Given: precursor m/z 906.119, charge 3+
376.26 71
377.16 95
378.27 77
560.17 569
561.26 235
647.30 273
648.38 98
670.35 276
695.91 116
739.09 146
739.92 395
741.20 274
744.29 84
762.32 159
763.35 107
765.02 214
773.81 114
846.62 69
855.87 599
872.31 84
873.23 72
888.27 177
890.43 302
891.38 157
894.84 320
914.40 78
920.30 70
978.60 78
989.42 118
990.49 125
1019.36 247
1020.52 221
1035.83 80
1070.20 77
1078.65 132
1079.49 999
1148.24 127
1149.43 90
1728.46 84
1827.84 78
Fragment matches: y1 +K[TMT6plex] at 376.26, y3 +PS at 560.17, y4 +S at 647.30, y5 +D at 762.32, y6 +Q at 890.43, y7 +V at 989.42, b6 at 920.30, b7 +V at 1019.36, b8 +E at 1148.24, b10(2+) +QN at 695.91, b11(2+) +S at 739.09, b14(2+) +SYV at 914.40, b16(2+) +QD at 1035.83, b17(2+) +S at 1079.49, y5-H2O at 744.29, y6-H2O at 872.31, b12-H2O(2+) at 773.81, b17-H2O(2+) at 1070.20, b13-H2O(2+) or b13-NH3(2+) at 855.87, y3+i at 561.26, y4+i at 648.38, y6+i at 891.38, b8+i at 1149.43
Top hit: [TMT6plex]-EFGEDLVEQNSSYVQDSPSK[TMT6plex] (fairly confident, 90%)
Chemical formula: C112[13C]8H184N26[15N]2O43
Monoisotopic mass: 2715.3281 Da
Share of listed intensity explained: 64%
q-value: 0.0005
From protein: mRNA cap guanine-N(7) methyltransferase (Rnmt, Q9D0L8)
Protein positions: 48-67
Species: Mus musculus
Order not fixed by the main ion series: E1-L6, Q9-N10, S12-Y13, P18-S19

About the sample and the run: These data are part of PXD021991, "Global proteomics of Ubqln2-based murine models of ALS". The study's record names Homo sapiens and Mus musculus. Experimental condition: material: hippocampus; tmt channels: Ubqln2 knockout and wild type littermates mixed; method: TMT10-plex SPS-MS3, Orbitrap Fusion; fraction: 7. The protease here was trypsin. Note that fragmentation was by CID. Fragment m/z values are accurate only to about 0.5.